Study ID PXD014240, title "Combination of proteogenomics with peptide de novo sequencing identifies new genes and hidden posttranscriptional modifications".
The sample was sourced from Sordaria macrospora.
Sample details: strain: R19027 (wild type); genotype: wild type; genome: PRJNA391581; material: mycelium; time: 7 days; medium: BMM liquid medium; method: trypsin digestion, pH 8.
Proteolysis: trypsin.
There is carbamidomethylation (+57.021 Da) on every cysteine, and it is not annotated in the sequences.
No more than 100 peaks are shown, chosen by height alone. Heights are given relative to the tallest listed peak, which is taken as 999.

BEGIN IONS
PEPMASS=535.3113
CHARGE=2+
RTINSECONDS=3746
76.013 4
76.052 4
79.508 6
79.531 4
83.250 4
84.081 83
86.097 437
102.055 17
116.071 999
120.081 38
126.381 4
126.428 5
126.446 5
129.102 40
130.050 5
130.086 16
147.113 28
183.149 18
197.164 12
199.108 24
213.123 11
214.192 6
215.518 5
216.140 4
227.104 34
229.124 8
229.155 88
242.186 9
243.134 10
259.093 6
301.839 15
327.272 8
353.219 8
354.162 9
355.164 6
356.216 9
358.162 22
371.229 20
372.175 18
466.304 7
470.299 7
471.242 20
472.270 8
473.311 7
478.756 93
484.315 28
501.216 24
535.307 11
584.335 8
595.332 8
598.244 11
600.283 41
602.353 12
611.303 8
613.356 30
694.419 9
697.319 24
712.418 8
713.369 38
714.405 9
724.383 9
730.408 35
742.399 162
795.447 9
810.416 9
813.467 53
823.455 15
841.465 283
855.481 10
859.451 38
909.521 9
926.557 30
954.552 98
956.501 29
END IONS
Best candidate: KLELEEVLP, 0.99
Modified residues: none
Mass error: +1.3 ppm
Share of listed intensity explained: 77%
Backbone bonds with an ion: 7 of 8
Source protein: Beta-glucosidase cel3A (SMACR_04515, A0A8S8ZR20)
Protein's organism: Sordaria macrospora
Precursor neutral mass: 1068.608 Da
Residues the ladder does not order: K1-L2
Matched peaks: 84.08 imm K-NH3 | 86.10 imm L/I | 102.06 imm E | 116.07 y1 | 214.19 a2 | 229.16 y2 | 242.19 b2 | 243.13 int(LE) | 259.09 int(EE) | 353.22 b3-H2O | 356.22 int(LEL) | 358.16 int(EEV) | 371.23 b3 | 372.18 int(ELE) | 466.30 b4-H2O | 471.24 int(LEEV) | 484.32 b4 | 501.22 int(ELEE) | 613.36 b5 | 714.41 a6 | 724.38 b6-H2O | 742.40 b6 | 813.47 a7 | 823.46 b7-H2O | 841.47 b7 | 926.56 a8 | 954.55 b8